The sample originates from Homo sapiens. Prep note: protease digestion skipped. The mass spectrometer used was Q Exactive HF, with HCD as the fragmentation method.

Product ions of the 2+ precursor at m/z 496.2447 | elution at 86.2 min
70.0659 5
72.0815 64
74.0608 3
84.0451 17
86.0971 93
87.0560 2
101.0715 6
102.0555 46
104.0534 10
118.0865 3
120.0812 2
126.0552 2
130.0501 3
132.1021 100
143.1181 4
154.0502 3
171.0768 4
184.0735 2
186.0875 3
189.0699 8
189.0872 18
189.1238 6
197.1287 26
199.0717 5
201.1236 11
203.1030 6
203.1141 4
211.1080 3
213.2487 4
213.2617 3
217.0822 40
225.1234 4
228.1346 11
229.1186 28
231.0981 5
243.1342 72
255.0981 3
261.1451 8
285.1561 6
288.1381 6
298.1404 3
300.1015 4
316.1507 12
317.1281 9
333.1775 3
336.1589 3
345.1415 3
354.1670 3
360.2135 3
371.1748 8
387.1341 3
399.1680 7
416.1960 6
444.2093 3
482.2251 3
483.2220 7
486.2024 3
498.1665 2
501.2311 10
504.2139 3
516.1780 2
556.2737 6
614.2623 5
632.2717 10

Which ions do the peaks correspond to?
72.08 -> imm V; 84.05 -> imm E-H2O; 86.10 -> imm L/I; 101.07 -> imm Q; 102.06 -> imm E; 104.05 -> imm M; 132.10 -> y1; 186.09 -> int(QG); 189.07 -> int(GM); 189.09 -> a2; 199.07 -> b2-H2O; 201.12 -> int(EV-CO); 211.11 -> int(EV-H2O); 217.08 -> b2; 228.13 -> int(VQ); 229.12 -> int(EV); 243.13 -> y2-H2O; 261.15 -> y2; 285.16 -> int(VQG); 288.14 -> int(GMV); 298.14 -> b3-H2O; 316.15 -> b3; 317.13 -> int(QGM); 360.21 -> y3; 416.20 -> int(VQGM); 444.21 -> b4; 483.22 -> b5-H2O; 501.23 -> b5; 614.26 -> b6-H2O; 632.27 -> b6

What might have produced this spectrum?
SEVQGMVEL
Chance of being right: 99%